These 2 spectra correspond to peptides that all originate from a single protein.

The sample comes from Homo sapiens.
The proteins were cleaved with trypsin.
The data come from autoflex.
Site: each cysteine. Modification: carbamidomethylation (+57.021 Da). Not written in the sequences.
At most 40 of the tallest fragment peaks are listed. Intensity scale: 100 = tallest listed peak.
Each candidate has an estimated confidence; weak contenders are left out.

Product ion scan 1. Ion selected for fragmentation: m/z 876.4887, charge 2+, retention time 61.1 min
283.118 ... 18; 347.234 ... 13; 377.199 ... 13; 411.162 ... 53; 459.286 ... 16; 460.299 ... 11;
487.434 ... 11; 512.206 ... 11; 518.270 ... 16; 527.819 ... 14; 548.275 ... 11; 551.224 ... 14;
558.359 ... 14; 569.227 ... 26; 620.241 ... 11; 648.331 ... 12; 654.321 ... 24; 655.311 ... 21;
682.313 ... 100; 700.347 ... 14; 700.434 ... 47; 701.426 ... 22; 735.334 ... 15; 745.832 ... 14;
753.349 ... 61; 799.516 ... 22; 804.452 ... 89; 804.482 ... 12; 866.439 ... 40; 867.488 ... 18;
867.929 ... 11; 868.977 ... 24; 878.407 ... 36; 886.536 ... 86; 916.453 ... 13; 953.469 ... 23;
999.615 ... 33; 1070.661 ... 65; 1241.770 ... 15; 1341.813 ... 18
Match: SGHETGIAISVAAVALGAK (prob. 99%)
Fragment matches: 682.313 b7, 804.452 y17++, 886.536 y10, 1070.661 y12, 753.349 b8, 411.162 b4, 700.434 y8, 866.439 b9, 999.615 y11, 569.227 b6, 654.321 a7, 953.469 b10, 799.516 y9, 1341.813 y15, 867.488 precursor-H2O++, 459.286 y5, 735.334 b8-H2O, 558.359 y6, 551.224 b6-H2O, 512.206 b5

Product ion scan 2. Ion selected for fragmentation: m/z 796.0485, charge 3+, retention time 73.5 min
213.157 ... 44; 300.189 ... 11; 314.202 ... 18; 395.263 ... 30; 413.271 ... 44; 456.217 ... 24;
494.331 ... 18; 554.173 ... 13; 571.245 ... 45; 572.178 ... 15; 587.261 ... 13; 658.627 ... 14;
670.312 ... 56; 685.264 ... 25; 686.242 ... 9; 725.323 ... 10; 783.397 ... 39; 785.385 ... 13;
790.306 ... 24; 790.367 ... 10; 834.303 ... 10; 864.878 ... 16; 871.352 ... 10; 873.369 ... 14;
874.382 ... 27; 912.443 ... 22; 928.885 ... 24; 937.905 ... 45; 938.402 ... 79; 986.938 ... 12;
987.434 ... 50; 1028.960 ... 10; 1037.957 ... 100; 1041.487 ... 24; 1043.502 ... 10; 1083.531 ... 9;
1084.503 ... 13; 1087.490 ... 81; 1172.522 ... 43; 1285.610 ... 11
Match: VLVTVEEDDTIMEELVDN[+0.9840]HGK (prob. 90%)
Fragment matches: 1037.957 y18++, 1087.490 y19++, 938.402 y16++ M+1, 670.312 y6, 987.434 y17++, 937.905 y16++, 571.245 y5, 213.157 b2, 413.271 b4, 1172.522 y10, 783.397 y7, 395.263 b4-H2O, 456.217 y4, 928.885 y16-H2O++, 1041.487 y9, 912.443 y8, 494.331 b5-H2O, 864.878 y15-NH3++, 873.369 y15++, 300.189 int. VTV, 1285.610 y11, 790.367 precursor-NH3+++, 1028.960 y18-H2O++, 1083.531 b10-H2O

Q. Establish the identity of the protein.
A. N-acetylneuraminate-9-phosphate synthase (NANS, Q9NR45).

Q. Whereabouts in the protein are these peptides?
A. SGHETGIAISVAAVALGAK (215-233), VLVTVEEDDTIMEELVDNHGK (335-355).

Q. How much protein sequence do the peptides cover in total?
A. Coverage = 40/359 residues = 11%.